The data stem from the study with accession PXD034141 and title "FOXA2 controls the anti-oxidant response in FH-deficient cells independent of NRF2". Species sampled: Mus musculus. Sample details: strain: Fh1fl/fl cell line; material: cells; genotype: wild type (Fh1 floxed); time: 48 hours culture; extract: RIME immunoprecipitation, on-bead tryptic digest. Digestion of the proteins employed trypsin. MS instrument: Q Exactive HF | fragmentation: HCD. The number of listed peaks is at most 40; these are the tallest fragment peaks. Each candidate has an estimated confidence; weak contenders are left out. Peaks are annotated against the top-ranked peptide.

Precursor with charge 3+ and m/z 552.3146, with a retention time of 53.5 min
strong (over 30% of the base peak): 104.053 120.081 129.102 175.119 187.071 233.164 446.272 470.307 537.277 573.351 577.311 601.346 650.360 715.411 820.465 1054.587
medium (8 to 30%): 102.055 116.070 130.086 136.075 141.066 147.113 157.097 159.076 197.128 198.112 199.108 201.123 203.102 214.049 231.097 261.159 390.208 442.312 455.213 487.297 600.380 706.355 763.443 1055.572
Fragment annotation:
* 175.12 = y1
* 487.30 = y4
* 600.38 = y5
* 715.41 = y6
* 1054.59 = y8
* 470.31 = b4
* 601.35 = b5
* 120.08 = b2-NH3^2+
* 442.31 = a4
* 573.35 = a5
* 455.21 = internal-PK(glut)D
* 104.05 = imm. M
Best match: RVTIMPK(glut)DIQLAR 90%
Chemical formula: C72H127N21O21S; Intensity explained: 41%; Residues the ladder does not order: R1-I4, P6-K7, Q10-A12